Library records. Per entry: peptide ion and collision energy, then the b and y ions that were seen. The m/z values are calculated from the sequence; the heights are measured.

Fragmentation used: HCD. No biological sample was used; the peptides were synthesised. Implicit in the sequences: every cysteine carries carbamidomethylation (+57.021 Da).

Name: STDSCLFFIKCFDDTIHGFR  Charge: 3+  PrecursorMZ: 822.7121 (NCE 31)
175.119	725	y1+
189.087	696	b2+
258.638	264	y4++
304.114	228	b3+
379.209	775	y3+
391.146	196	b4+
516.268	837	y4+
554.265	160	y9++
629.352	269	y5+
634.280	211	y10++
698.327	769	y11++
730.399	667	y6+
754.869	198	y12++
811.355	176	b13++
828.404	645	y13++
845.426	244	y7+
901.938	999	y14++
958.480	475	y15++
960.453	597	y8+
1038.495	257	y16++
1082.011	571	y17++
1107.522	748	y9+
1139.525	650	y18++
1267.552	778	y10+
1395.647	245	y11+

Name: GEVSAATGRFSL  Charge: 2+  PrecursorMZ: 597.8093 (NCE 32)
132.102	33	y1+
187.071	475	b2+
219.134	40	y2+
286.140	154	b3+
373.172	71	b4+
444.209	26	b5+
515.246	18	b6+
522.303	21	y4+
532.262	13	b11++
579.325	263	y5+
680.373	492	y6+
751.410	788	y7+
822.447	532	y8+
829.416	44	b9+
909.479	999	y9+
976.485	31	b10+
1008.547	153	y10+
1063.517	24	b11+

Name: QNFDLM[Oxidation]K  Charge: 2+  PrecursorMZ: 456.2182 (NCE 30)
147.113	651	y1+
243.109	150	b2+
294.148	831	y2+
335.167	150	y5++
390.177	35	b3+
407.232	787	y3+
522.259	999	y4+
618.288	20	b5+
669.328	678	y5+
765.324	24	b6+
783.371	218	y6+

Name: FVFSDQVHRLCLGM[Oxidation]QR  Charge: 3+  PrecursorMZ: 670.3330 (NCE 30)
175.119	23	y1+
247.144	265	b2+
394.213	19	b3+
481.245	10	b4+
507.234	9	y4+
525.271	63	y8++
558.783	7	b9++
593.800	89	y9++
643.334	58	y10++
707.364	134	y11++
764.877	114	y12++
780.349	9	y6+
808.393	339	y13++
881.927	999	y14++
893.433	23	y7+
931.462	85	y15++

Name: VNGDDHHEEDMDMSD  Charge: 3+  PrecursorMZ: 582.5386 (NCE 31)
134.045	352	y1+
214.119	74	b2+
221.077	385	y2+
271.140	19	b3+
386.167	12	b4+
452.681	9	b8++
501.194	15	b5+
517.202	42	b9++
574.716	216	b10++
638.253	23	b6+
640.236	51	b11++
680.724	17	y11++
697.749	999	b12++
763.270	38	b13++
775.312	33	b7+
806.786	12	b14++
904.354	32	b8+
1033.397	15	b9+
1148.424	28	b10+
1394.491	90	b12+

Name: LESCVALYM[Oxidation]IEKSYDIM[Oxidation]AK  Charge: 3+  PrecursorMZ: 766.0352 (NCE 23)
147.113	9	y1+
218.150	13	y2+
243.134	567	b2+
330.166	80	b3+
365.185	14	y3+
478.269	53	y4+
486.247	27	y8++
490.197	41	b4+
550.768	8	y9++
589.265	69	b5+
593.296	25	y5+
607.310	13	y10++
660.302	31	b6+
680.828	43	y11++
727.357	7	b12++
756.360	20	y6+
762.360	188	y12++
770.873	11	b13++
773.386	24	b7+
818.902	181	y13++
843.392	48	y7+
854.420	592	y14++
903.954	267	y15++
909.918	10	b15++
936.450	8	b8+
971.487	12	y8+
983.970	140	y16++
1027.486	999	y17++
1039.978	6	b17++
1083.485	23	b9+
1092.007	112	y18++
1100.529	12	y9+
1196.569	5	b10+
1213.613	5	y10+
1325.612	4	b11+
1360.649	7	y11+
1523.712	7	y12+

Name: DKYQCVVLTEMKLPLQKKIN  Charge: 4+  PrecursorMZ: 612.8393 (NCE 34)
133.061	760	y1+
204.100	26	b3++
244.129	517	b2+
246.145	228	y2+
268.129	138	b4++
348.145	799	b5++
372.242	13	y6++
374.240	536	y3+
397.679	352	b6++
404.921	20	y10+++
407.193	181	b3+
420.769	252	y7++
447.213	164	b7++
447.936	16	y11+++
477.311	148	y8++
481.618	209	y12+++
502.335	348	y4+
503.755	21	b8++
519.313	105	y13+++
535.251	337	b4+
541.358	234	y9++
554.279	70	b9++
606.878	501	y10++
606.988	46	b15+++
630.393	170	y5+
671.400	349	y11++
695.282	802	b5+
721.924	999	y12++
743.477	41	y6+
778.466	726	y13++
794.350	771	b6+
828.000	291	y14++
840.530	768	y7+
893.419	447	b7+
953.614	204	y8+
957.549	50	y16++
1006.503	62	b8+
1081.709	76	y9+

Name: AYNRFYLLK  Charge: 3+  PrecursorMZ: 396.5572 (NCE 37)
147.113	999	y1+
235.108	57	b2+
253.130	6	b4++
260.197	368	y2+
349.151	6	b3+
373.281	70	y3+
408.195	7	b6++
477.282	41	y7++
505.252	113	b4+
536.344	25	y4+
558.814	11	y8++
652.320	38	b5+
683.413	12	y5+
815.383	28	b6+
953.557	15	y7+

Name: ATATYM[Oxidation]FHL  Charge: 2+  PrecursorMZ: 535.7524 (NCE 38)
132.102	48	y1+
173.092	572	b2+
244.129	11	b3+
269.161	999	y2+
345.177	18	b4+
363.668	59	y5++
416.229	363	y3+
563.265	287	y4+
726.328	263	y5+
827.376	219	y6+
898.413	157	y7+